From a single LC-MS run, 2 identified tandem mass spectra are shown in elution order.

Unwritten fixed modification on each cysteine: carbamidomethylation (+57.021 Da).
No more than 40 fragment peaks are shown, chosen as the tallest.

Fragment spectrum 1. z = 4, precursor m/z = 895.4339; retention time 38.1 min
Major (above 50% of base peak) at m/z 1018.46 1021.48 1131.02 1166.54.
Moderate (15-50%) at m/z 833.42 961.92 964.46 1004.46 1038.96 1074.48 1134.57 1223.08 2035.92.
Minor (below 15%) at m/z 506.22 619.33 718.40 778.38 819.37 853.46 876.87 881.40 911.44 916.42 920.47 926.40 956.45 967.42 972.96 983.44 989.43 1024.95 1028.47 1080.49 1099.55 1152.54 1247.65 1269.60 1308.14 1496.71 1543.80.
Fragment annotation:
m/z 718.40: y6
m/z 833.42: y7
m/z 964.46: y8
m/z 1021.48: y9
m/z 1134.57: y10
m/z 1247.65: y11
m/z 1543.80: y14
m/z 956.45: b9
m/z 1496.71: b14
m/z 961.92: b17++
m/z 2035.92: b18
m/z 1018.46: b18++
m/z 1131.02: b20++
m/z 1166.54: b21++
m/z 1223.08: b22++
m/z 1308.14: b24++
m/z 1004.46: y9-NH3
Peptide: AIVDSGFEHPSEVQHECIPQAILGMDVICQAK
Confidence in the match: 90%
Elemental formula: C154H244N42O50S3
Explained intensity: 72%
Neutral mass: 3577.706 Da
Residues the ladder does not order: A1-H9, P10-Q14, H15-C17, P19-Q20, V27-K32

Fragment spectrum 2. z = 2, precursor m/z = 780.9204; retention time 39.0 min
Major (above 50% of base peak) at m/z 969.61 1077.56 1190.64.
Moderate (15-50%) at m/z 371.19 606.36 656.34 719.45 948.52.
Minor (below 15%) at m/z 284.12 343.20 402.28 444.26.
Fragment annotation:
m/z 606.36: y6
m/z 719.45: y7
m/z 948.52: y9
m/z 1077.56: y10
m/z 1190.64: y11
m/z 371.19: b4
m/z 343.20: a4
Peptide: AGELLENDLGFAALK
Confidence in the match: 90%
Elemental formula: C70H113N17O23
Explained intensity: 70%
Neutral mass: 1559.826 Da
Residues the ladder does not order: A1-L4, N7-D8, G10-K15

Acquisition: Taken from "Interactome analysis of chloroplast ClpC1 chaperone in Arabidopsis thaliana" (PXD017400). Taxon: Arabidopsis thaliana. Strep-Tactin XT affinity purification, SDS-PAGE, 6 gel slices per lane, in-gel trypsin digestion, nanoLC C18 100 min gradient, Q Exactive data-dependent MS/MS. Sample conditions: material: rosette leaf, StrepTactin affinity eluate. The proteins were cleaved with trypsin. Measurements were performed with Q Exactive as the instrument.